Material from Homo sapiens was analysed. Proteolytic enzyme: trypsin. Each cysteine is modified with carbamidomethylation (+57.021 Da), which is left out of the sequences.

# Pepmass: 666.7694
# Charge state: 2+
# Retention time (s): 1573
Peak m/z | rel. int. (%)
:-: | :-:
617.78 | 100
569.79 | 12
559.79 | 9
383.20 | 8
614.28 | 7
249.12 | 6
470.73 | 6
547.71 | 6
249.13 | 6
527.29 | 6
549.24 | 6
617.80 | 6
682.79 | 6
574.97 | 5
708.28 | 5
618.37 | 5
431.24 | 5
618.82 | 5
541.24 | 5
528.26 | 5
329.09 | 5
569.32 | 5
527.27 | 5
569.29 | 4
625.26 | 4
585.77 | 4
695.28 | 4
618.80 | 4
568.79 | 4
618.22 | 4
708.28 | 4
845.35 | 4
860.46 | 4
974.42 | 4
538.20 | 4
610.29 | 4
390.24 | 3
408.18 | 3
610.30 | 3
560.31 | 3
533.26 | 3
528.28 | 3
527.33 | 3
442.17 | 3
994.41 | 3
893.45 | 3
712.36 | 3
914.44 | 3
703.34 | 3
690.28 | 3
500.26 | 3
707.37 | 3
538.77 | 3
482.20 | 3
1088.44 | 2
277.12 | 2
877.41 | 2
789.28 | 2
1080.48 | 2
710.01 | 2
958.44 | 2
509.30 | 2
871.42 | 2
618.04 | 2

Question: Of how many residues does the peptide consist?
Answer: Its length is 10 residues.

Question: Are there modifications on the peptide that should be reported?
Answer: Yes, record phosphorylation on T5 and phosphorylation on S8.

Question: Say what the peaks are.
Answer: 249.12: a2, 277.12: b2, 527.27: b4, 527.29: y5-H3PO4, 610.30: b5-H3PO4, 617.78: parent-H3PO4²⁺, 625.26: y5, 708.28: b5, 708.28: y6-H3PO4, 845.35: y7-H3PO4, 958.44: y8-H3PO4, 1088.44: b9-H3PO4

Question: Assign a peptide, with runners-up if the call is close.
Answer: FEIHT[+79.9663]PVS[+79.9663]DK
Assignment confidence: confident, 99%

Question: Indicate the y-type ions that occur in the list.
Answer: y5.

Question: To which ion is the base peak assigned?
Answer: At m/z 617.78 the ion is parent-H3PO4²⁺, which denotes the whole peptide after loss of phosphoric acid.

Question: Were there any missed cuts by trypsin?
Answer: No, none.

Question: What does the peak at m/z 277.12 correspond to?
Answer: The ion b2 gives the peak at m/z 277.12; it corresponds to the first 2 residues (FE), charge 1+.